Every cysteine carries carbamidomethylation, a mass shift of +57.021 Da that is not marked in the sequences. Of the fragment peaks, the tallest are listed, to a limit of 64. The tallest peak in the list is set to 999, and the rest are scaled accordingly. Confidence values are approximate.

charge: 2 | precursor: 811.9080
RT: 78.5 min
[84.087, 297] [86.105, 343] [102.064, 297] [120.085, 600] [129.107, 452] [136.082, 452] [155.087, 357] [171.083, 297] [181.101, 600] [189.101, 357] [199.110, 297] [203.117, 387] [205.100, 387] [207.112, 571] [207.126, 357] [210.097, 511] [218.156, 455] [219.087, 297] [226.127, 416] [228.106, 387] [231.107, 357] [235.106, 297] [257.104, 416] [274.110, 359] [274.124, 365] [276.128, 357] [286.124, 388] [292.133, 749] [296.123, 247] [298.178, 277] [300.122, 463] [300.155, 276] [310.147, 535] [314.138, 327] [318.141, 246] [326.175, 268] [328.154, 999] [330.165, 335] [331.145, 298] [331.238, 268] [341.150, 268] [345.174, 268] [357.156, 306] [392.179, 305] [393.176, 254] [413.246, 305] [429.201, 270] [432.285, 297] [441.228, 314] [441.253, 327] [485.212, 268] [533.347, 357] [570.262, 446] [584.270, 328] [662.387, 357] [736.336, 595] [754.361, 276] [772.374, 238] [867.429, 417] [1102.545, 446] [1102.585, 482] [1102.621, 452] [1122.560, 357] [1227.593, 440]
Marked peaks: 218.16 [y2 +AK], 331.24 [y3 +L], 432.29 [y4 +T], 533.35 [y5 +T], 662.39 [y6 +E], 1102.59 [y10], 393.18 [b4], 129.11 [y1-H2O], 228.11 [b3-H2O], 120.09 [Imm-F]
Proposed sequence: GTSFGAPTELETTLAK
Certainty: 90%
Mods: none
Share of listed intensity explained: 16%
Bond coverage: 7 of 15
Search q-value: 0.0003
Organism: Helicobacter pylori
Order not fixed by the main ion series: G1-F4, G5-A6, P7-L10, A15-K16

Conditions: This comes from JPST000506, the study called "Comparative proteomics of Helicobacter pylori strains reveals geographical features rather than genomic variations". Conditions of this sample: organism: Helicobacter pylori. Proteins were subjected to digestion with trypsin.